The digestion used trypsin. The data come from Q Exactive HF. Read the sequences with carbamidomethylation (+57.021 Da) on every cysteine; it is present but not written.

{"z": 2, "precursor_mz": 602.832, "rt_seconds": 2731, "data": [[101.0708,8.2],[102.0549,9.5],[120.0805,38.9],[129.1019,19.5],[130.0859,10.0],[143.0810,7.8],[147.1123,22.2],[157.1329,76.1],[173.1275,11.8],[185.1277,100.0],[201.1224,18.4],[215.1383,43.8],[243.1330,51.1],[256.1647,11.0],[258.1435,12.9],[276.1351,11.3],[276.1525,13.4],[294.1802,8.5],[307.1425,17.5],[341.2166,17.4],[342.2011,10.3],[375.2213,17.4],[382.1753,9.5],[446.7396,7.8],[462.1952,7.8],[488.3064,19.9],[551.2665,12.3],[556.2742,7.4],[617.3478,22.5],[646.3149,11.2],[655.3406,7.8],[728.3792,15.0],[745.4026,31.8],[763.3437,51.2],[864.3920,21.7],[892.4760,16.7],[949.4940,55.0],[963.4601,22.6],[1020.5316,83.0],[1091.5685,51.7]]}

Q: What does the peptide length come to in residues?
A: Peptide length = 11 residues.

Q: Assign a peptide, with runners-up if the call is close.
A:
* IAAGFQELVEK - 99%

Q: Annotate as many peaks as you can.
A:
147.1123: y1
276.1525: y2
375.2213: y3
488.3064: y4
617.3478: y5
745.4026: y6
892.4760: y7
446.7396: y7(2+)
949.4940: y8
1020.5316: y9
1091.5685: y10
185.1277: b2
256.1647: b3
129.1019: y1-H2O
130.0859: y1-NH3
258.1435: y2-H2O
728.3792: y6-NH3
157.1329: a2
143.0810: int AA
215.1383: int EL-CO
243.1330: int EL
276.1351: int FQ
342.2011: int ELV
462.1952: int GFQE
101.0708: Q immonium
102.0549: E immonium
120.0805: F immonium

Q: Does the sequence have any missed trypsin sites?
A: There are none.

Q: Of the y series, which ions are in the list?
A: y1, y2, y3, y4, y5, y6, y7, y8, y9 and y10.